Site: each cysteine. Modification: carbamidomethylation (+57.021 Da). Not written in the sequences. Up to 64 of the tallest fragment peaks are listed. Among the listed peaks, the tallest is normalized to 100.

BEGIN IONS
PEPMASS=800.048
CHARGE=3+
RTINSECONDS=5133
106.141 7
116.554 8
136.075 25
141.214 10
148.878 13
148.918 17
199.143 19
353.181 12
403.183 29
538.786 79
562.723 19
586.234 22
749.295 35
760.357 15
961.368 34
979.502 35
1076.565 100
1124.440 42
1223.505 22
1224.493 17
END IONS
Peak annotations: 136.075 = imm. Y; 199.143 = int. VV; 538.786 = y10^2; 562.723 = b9^2; 586.234 = b5; 749.295 = b6; 961.368 = b8; 1076.565 = y10; 1124.440 = b9; 1223.505 = b10
Potential peptides:
* M[Oxidation]DSHVYPDYVVPPSYDSLLGK	0.90
Mods: oxidation on M1
Calculated monoisotopic mass: 2397.1199 Da
Backbone bonds with an ion: 6 of 20
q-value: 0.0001
Measured neutral mass: 2397.122 Da

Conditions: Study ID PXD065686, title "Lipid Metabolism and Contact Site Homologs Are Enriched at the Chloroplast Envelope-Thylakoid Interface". Sample origin: Lathyrus oleraceus. The sample: material: chloroplast membrane fraction; extract: sucrose gradient membrane fraction, in-gel tryptic digest. Proteolytic enzyme: trypsin. Tandem mass spectra were obtained on Orbitrap Eclipse.